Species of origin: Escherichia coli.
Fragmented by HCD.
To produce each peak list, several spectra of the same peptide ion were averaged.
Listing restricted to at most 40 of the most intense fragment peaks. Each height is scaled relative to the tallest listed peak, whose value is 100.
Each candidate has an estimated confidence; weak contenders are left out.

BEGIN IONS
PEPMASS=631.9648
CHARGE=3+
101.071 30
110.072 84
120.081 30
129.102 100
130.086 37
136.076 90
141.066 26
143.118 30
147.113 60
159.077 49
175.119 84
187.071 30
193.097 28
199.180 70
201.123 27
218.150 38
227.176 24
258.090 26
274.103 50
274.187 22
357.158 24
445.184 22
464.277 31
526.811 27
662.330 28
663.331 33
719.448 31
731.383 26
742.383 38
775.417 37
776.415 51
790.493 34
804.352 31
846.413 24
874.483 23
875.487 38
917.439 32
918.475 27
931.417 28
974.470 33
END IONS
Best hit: GEPC(+57.02)VTYIGADGAGHYVK, probability 0.90
Bond coverage: 6 of 17
Protein: 6-phosphogluconate dehydrogenase, decarboxylating (gnd, P00350)
Organism: Escherichia coli
Peak labels: 147.113: y1, 731.383: y7, 846.413: y8, 917.439: y9, 974.470: y10, 187.071: b2, 129.102: y1-H2O, 130.086: y1-NH3, 159.077: a2, 357.158: internal PC(+57.02)V, 110.072: immonium H, 136.076: immonium Y